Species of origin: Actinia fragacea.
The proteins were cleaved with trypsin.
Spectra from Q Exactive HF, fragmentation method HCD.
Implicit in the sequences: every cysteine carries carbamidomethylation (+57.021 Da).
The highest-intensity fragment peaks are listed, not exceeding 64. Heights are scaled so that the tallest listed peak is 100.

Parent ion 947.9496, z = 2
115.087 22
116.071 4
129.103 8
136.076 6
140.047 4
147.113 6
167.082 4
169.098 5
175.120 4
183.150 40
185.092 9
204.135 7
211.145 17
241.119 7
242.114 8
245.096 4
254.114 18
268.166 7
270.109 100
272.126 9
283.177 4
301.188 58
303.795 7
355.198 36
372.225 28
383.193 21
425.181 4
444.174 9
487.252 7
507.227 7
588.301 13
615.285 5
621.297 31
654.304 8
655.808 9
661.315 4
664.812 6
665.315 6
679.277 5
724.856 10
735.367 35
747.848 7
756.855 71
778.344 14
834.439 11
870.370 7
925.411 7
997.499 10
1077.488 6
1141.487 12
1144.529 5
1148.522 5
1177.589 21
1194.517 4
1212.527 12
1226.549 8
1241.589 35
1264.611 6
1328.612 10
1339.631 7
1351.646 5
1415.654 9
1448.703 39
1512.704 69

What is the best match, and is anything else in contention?
GN(+0.98)PLPSSPM(+15.99)YVFTDAPGK
Confidence: probable, 95%

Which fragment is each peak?
y1-H2O+ at 129.103 | Y immonium at 136.076 | y1+ at 147.113 | int PS-H2O at 167.082 | int AP at 169.098 | int PL-CO at 183.150 | int PS at 185.092 | y2+ at 204.135 | int PL at 211.145 | a3+ at 242.114 | int PM(+15.99) at 245.096 | int PSS-H2O at 254.114 | b3+ at 270.109 | int PSS at 272.126 | y3-H2O+ at 283.177 | y3+ at 301.188 | y4-NH3+ at 355.198 | y4+ at 372.225 | b4+ at 383.193 | y5+ at 487.252 | int PM(+15.99)YV at 507.227 | y6+ at 588.301 | y11++ at 621.297 | b7+ at 654.304 | y12-H2O++ at 655.808 | y12++ at 664.812 | y12++ isotope at 665.315 | int PSSPM(+15.99)Y at 679.277 | y14-CH4SO++ at 724.856 | y7+ at 735.367 | y14-H2O++ at 747.848 | y14++ at 756.855 | y8+ at 834.439 | y9+ at 997.499 | y10+ at 1144.529 | y11-CH4SO+ at 1177.589 | y11+ at 1241.589 | y12+ at 1328.612 | y13-CH4SO+ at 1351.646 | y13+ at 1415.654 | y14-CH4SO+ at 1448.703 | y14+ at 1512.704